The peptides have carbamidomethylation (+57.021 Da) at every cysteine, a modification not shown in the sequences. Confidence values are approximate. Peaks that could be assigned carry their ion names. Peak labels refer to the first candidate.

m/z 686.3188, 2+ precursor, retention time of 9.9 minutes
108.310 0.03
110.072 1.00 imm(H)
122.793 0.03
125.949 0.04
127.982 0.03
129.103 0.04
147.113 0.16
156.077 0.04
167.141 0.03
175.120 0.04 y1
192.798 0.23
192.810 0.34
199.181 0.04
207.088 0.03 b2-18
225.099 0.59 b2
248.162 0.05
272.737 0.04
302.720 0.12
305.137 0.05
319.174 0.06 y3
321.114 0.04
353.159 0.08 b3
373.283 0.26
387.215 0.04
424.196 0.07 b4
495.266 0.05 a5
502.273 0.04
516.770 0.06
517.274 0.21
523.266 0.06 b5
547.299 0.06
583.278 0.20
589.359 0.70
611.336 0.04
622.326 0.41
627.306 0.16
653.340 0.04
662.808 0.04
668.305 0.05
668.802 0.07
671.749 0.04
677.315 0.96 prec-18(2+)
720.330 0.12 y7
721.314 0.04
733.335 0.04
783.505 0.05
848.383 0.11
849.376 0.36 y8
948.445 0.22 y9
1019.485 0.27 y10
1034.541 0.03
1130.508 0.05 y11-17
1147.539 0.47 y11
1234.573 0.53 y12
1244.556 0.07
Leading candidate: HSQAVQ(+0.98)GQSEGSR (0.75); HSQAVQGQ(+0.98)SEGSR (0.20)
From protein: Filaggrin (FLG, P20930) | Precursor neutral mass: 1370.623 Da

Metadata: Species: Homo sapiens. The peptides come from proteins digested with trypsin. Fragmentation: HCD.